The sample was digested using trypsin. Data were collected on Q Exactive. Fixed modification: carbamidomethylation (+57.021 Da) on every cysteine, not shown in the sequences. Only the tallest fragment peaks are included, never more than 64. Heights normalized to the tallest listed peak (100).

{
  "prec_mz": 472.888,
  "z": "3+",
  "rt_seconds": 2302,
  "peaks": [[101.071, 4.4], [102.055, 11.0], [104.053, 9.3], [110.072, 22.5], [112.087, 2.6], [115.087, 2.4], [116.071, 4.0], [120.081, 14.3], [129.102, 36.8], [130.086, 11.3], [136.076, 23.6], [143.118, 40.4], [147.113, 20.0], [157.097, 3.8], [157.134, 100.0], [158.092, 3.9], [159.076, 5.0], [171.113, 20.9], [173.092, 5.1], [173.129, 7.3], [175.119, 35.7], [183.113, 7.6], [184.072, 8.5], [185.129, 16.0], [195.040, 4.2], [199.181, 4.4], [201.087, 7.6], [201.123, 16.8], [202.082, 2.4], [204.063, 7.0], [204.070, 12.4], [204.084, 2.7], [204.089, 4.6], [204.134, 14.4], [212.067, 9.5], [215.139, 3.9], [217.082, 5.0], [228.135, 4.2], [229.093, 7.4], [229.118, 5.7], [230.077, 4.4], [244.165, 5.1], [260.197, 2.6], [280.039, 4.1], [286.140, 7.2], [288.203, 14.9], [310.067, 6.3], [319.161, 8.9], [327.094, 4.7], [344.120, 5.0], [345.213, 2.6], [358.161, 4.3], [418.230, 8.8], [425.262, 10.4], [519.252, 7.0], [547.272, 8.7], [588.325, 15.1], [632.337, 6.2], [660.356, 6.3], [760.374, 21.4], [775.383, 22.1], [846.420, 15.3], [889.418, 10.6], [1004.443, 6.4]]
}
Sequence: AINNDEGDYHIR (0.99)
Molecular formula: C59H89N19O22 | Theoretical neutral mass: 1415.6430 Da | Intensity explained: 41% | Bonds covered: 8 of 11 | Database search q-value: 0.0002 | Neutral mass: 1415.642 Da
Marked peaks:
- a2, 157.134
- y1, 175.119
- immonium Y, 136.076
- immonium H, 110.072
- y6, 760.374
- b2, 185.129
- y4, 588.325
- y2, 288.203
- immonium E, 102.055
- y7, 889.418
- y3, 425.262
- y8, 1004.443
- internal NND, 344.120
- y1-NH3, 158.092
- immonium R-NH3, 112.087